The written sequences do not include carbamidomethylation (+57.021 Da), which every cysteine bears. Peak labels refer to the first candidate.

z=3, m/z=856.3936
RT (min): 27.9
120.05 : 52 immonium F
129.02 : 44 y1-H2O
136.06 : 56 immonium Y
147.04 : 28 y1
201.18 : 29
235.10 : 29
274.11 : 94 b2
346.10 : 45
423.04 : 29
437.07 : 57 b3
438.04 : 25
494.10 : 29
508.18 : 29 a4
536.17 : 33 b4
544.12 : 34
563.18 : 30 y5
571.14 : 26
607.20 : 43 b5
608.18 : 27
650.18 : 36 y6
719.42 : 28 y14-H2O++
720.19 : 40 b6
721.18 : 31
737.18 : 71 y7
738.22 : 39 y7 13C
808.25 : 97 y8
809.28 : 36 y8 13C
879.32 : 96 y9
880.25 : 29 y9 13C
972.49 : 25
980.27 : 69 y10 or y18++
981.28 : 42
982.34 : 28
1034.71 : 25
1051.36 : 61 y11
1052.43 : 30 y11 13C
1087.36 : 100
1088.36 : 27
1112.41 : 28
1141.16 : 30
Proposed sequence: LCYVALDFEQEM(+15.99)ATAASSSSLEK picked at isotope +1
Match probability: 90%
Lower-ranked matches: none
Modifications: oxidation on M12
Bonds covered: 12 of 22
Order taken from the database: L1-C2, D7-M12, A13-T14, S19-E22

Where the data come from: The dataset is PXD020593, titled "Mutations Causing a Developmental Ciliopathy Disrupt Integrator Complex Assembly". Species listed for the study: Drosophila melanogaster and Homo sapiens. Experimental condition: strain: S2. The peptides come from proteins digested with trypsin. MS used: Orbitrap Fusion. Fragment tolerance: 0.5 m/z.